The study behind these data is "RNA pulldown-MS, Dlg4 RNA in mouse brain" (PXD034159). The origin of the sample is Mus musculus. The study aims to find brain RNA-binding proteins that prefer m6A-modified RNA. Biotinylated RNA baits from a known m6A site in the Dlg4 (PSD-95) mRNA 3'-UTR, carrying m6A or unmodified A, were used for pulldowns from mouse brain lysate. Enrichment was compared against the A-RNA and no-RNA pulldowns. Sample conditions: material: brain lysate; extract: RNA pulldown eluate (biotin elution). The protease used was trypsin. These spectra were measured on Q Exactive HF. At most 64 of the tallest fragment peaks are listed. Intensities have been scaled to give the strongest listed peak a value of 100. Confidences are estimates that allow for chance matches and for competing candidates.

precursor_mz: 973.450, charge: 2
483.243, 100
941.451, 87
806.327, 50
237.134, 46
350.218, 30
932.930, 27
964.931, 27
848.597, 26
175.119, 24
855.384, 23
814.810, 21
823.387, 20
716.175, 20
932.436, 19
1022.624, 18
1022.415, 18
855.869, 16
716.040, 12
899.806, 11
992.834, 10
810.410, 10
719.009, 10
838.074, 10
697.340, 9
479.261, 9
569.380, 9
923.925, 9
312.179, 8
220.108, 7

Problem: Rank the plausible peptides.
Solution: VHLENM(+15.99)GSHDIVDGNHR [0.99]

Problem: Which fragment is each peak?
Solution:
175.119 → y_1
237.134 → b_2
312.179 → y_2
350.218 → b_3
479.261 → b_4
483.243 → y_4
697.340 → y_6
810.410 → y_7
823.387 → y_15-CH4SO²⁺
855.384 → y_15²⁺
923.925 → y_16²⁺
941.451 → precursor-CH4SO²⁺
964.931 → precursor-NH3²⁺

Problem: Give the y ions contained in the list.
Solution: y1, y2, y4, y6, y7, y15 and y16.